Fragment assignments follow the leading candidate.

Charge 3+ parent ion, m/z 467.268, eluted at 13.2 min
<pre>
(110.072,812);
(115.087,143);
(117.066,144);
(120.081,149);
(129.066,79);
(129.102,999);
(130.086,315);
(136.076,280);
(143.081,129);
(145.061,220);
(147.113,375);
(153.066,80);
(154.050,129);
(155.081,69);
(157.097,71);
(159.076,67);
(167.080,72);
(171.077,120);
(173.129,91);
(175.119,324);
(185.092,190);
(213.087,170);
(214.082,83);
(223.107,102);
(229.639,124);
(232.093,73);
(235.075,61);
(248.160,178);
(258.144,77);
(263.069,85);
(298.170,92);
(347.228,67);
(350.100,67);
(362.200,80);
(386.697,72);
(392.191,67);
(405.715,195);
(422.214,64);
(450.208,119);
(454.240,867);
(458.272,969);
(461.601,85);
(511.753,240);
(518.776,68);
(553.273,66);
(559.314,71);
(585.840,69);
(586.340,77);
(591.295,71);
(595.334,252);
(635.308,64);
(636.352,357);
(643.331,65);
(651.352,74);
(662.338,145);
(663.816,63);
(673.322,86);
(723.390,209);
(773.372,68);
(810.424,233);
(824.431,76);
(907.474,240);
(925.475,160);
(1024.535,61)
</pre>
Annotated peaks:
- 129.102: y1-H2O
- 130.086: y1-NH3
- 147.113: y1
- 248.160: y2
- 347.228: y3
- 518.776: b10-NH3(2+)
- 636.352: y12(2+)
Proposed peptide: KTVRPTSAPDVTK (confidence 90%)
Modified residues: none; Calculated mass: 1398.7831 Da; Share of listed intensity explained: 21%; Cleavages seen: 4 of 12; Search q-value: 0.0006; Protein: TRIO and F-actin-binding protein (TRIOBP, Q9H2D6); Location: 1884-1896

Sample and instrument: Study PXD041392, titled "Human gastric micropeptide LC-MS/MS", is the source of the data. Origin (species): Homo sapiens. Recorded for this sample: extract: 3-10 kDa ultrafiltration fraction. Protease for the digest: trypsin. Spectra were recorded on Orbitrap Fusion Lumos using HCD fragmentation.